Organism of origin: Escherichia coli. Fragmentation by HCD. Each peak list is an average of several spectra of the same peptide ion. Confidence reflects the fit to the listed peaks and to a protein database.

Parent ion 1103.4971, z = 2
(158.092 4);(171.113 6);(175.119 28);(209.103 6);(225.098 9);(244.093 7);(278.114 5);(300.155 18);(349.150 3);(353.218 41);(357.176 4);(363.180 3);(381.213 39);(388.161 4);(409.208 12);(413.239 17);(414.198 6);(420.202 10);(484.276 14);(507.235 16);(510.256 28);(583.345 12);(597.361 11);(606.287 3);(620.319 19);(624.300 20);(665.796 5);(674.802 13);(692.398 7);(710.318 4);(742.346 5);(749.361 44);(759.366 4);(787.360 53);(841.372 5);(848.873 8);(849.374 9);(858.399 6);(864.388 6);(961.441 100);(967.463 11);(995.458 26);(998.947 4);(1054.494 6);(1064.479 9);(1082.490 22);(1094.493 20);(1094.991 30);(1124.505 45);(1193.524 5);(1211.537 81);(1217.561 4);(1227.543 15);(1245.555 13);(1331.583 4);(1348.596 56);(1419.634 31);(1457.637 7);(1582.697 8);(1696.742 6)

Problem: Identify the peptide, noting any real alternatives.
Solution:
  Q(pyro)VGLENYAHSYPDELSGGMR [0.99]

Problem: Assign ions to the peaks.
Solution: y1-NH3 at 158.092, internal GL at 171.113, y1 at 175.119, internal AH at 209.103, internal HS at 225.098, internal EN at 244.093, internal NY at 278.114, internal GLE at 300.155, internal NYA at 349.150, a4 at 353.218, internal LEN at 357.176, y3 at 363.180, b4 at 381.213, internal HSY at 388.161, internal GLEN at 414.198, y4 at 420.202, y5 at 507.235, b5 at 510.256, y6 at 620.319, b6 at 624.300, y12-H2O²⁺ at 665.796, y12²⁺ at 674.802, y13²⁺ at 710.318, y7 at 749.361, a7 at 759.366, b7 at 787.360, b8-NH3 at 841.372, y15²⁺ at 848.873, y15²⁺ isotope at 849.374, b8 at 858.399, y8 at 864.388, y9 at 961.441, a9 at 967.463, b9 at 995.458, a10 at 1054.494, b10-H2O at 1064.479, b10 at 1082.490, parent-H2O²⁺ at 1094.493, parent-NH3²⁺ at 1094.991, y10 at 1124.505, y11-H2O at 1193.524, y11 at 1211.537, a11 at 1217.561, b11-H2O at 1227.543, b11 at 1245.555, y12 at 1348.596, y13 at 1419.634, b13 at 1457.637, y14 at 1582.697, y15 at 1696.742

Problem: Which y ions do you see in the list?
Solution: y1, y3, y4, y5, y6, y7, y8, y9, y10, y11, y12, y13, y14 and y15.

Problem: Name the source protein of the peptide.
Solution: Glycine betaine/proline betaine transport system ATP-binding protein ProV (proV, P14175), residues 151 to 170.

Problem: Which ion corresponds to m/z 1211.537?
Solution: The peak at m/z 1211.537 comes from y11, that is, the last 11 residues (SYPDELSGGMR), charge 1+.

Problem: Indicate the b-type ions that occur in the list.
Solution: b4, b5, b6, b7, b8, b9, b10, b11 and b13.